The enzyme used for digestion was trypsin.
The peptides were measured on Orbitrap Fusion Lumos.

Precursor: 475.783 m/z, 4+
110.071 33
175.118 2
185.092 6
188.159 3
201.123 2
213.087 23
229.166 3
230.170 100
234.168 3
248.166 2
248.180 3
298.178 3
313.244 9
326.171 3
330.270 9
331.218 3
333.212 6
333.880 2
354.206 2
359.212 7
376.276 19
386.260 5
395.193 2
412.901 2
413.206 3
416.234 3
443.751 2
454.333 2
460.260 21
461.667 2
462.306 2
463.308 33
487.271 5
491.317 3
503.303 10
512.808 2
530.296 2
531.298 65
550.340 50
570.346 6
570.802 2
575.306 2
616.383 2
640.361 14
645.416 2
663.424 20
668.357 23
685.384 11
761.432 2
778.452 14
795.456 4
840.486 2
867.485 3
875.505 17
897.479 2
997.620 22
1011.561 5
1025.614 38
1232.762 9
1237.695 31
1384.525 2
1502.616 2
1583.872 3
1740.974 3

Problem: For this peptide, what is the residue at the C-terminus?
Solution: K, lysine.

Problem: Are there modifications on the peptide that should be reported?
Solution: Yes. Modification list: a TMT 6/10/11-plex tag on the N-terminus, a TMT 6/10/11-plex tag on K5 and a TMT 6/10/11-plex tag on K11.

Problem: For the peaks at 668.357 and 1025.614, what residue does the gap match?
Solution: The spacing comes out at 357.257. That corresponds to lysine (K) with a TMT 6/10/11-plex tag, residue mass 357.258.

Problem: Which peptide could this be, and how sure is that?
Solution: [TMT6plex]-ETAHK[TMT6plex]PDLSSK[TMT6plex]
Probability correct: 99%

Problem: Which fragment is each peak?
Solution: immonium H 110.071; int(PD-CO) 185.092; int(LS) 201.123; int(PD) 213.087; intact tag 230.170; int(PDL) 326.171; a1 331.218; b1 359.212; y1 376.276; int(PDLS) 413.206; b2 460.260; y2 463.308; a3 503.303; b3 531.298; y3 550.340; int(K[TMT6plex]PD) 570.346; a4 640.361; y4-H2O 645.416; y4 663.424; b4 668.357; y5-NH3 761.432; y5 778.452; y6 875.505; a5 997.620; b5 1025.614; y7 1232.762; b7 1237.695

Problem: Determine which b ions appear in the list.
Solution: b1, b2, b3, b4, b5 and b7.